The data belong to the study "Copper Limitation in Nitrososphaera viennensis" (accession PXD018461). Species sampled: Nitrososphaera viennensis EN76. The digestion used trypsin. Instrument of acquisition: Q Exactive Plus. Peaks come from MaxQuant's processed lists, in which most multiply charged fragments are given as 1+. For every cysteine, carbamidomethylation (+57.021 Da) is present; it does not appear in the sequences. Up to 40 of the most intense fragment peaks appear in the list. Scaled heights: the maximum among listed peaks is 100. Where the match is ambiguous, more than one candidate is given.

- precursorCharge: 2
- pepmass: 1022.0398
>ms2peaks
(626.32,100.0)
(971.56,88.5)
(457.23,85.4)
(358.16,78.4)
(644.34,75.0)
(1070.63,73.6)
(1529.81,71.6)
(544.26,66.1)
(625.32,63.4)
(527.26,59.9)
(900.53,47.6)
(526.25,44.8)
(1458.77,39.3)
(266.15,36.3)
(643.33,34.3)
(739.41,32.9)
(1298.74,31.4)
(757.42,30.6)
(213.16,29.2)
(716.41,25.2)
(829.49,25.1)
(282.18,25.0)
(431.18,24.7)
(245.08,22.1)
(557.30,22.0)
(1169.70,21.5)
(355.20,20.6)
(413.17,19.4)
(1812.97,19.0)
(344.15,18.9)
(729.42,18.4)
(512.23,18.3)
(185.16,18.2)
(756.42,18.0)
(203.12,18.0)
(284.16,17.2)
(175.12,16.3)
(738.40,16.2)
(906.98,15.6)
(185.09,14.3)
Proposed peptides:
1. MVPSVACEVVAAINGASLVR	99%
Mods: only the fixed ones
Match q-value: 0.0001
From protein: Putative dihydropteroate synthase (NVIE_023420, A0A060HSZ1)
Location: 254-273
Species: Nitrososphaera viennensis
Observed mass: 2042.065 Da
Order taken from the database: M1-V2, P3-V5, N14-V19
Fragment annotation:
175.12  y1
203.12  a2
266.15  VPS-H2O internal
284.16  VPS internal
355.20  PSVA internal
716.41  y7
829.49  y8
900.53  y9
906.98  y18^2
971.56  y10
1070.63  y11
1169.70  y12
1298.74  y13
1458.77  y14
1529.81  y15
1812.97  y18